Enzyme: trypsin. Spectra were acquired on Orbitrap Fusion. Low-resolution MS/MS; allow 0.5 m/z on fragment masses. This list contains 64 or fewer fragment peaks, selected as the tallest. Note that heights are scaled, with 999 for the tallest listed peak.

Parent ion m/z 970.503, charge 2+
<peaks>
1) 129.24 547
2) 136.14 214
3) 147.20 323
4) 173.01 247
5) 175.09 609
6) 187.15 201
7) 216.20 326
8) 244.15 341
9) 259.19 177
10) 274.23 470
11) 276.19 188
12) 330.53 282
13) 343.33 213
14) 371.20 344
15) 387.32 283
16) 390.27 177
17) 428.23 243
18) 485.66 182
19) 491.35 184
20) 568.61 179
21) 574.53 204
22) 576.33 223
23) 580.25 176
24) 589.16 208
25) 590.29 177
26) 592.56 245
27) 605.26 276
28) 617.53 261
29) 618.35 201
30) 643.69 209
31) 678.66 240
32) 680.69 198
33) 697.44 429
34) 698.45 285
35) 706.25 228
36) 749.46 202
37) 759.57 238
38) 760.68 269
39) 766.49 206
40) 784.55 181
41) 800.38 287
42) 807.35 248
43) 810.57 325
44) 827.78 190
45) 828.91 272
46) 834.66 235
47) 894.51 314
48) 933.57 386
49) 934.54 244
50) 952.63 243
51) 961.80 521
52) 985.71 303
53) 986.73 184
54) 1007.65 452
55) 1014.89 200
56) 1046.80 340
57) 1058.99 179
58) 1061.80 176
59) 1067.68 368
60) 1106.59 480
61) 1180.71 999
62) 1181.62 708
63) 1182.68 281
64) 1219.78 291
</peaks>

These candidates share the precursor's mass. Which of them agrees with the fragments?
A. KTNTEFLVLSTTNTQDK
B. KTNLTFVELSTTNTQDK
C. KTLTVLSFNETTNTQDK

Candidate A: KTNTEFLVLSTTNTQDK. b and y ions with a match: 15 for A, 13 for B and 8 for C.

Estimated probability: 99%
Peaks accounted for: 129.24 (y1-H2O), 147.20 (y1), 390.27 (y3), 428.23 (b4-NH3), 491.35 (y4), 605.26 (y5), 807.35 (y7), 834.66 (b7), 894.51 (y8), 933.57 (b8), 934.54 (b8 M+1), 961.80 (parent-H2O++), 1007.65 (y9), 1046.80 (b9), 1106.59 (y10), 1219.78 (y11)